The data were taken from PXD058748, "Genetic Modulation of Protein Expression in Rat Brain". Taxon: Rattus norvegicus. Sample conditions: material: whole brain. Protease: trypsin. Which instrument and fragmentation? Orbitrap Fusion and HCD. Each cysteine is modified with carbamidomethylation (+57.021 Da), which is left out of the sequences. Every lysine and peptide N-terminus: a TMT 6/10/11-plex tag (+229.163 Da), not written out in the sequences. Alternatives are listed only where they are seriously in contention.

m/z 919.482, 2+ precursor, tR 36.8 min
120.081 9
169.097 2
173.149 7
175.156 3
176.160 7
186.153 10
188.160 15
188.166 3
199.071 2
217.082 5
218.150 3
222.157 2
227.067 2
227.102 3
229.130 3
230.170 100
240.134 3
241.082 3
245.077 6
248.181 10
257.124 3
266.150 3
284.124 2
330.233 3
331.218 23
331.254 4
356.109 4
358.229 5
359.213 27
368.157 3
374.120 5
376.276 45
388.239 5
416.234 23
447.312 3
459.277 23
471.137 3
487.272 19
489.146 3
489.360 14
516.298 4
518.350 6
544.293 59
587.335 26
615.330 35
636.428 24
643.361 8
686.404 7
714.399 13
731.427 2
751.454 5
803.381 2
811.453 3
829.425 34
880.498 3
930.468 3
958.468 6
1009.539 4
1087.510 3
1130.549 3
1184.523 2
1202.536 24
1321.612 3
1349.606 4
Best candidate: EGAGAVDEEDFIK
Confidence: 99%
Modifications: only the fixed ones
Chemical formula: C75[13C]8H130N16[15N]2O28
Theoretical neutral mass: 1836.9511 Da
Explained intensity: 82%
Species: Rattus norvegicus
Peak annotations: y1 at 376.276 | y2 at 489.360 | y3 at 636.428 | y4 at 751.454 | y5 at 880.498 | y6 at 1009.539 | b1 at 359.213 | b2 at 416.234 | b3 at 487.272 | b4 at 544.293 | b5 at 615.330 | b6 at 714.399 | b7 at 829.425 | b8 at 958.468 | b9 at 1087.510 | b10 at 1202.536 | b11 at 1349.606 | b10-H2O at 1184.523 | a1 at 331.218 | a2 at 388.239 | a3 at 459.277 | a4 at 516.298 | a5 at 587.335 | a6 at 686.404 | a8 at 930.468 | a11 at 1321.612 | internal-DE-CO at 217.082 | internal-DE-H2O at 227.067 | internal-DE at 245.077 | internal-GAGA at 257.124 | internal-DEE-H2O at 356.109 | internal-DEE at 374.120 | internal-DEED at 489.146 | imm(F) at 120.081 | tag ion at 230.170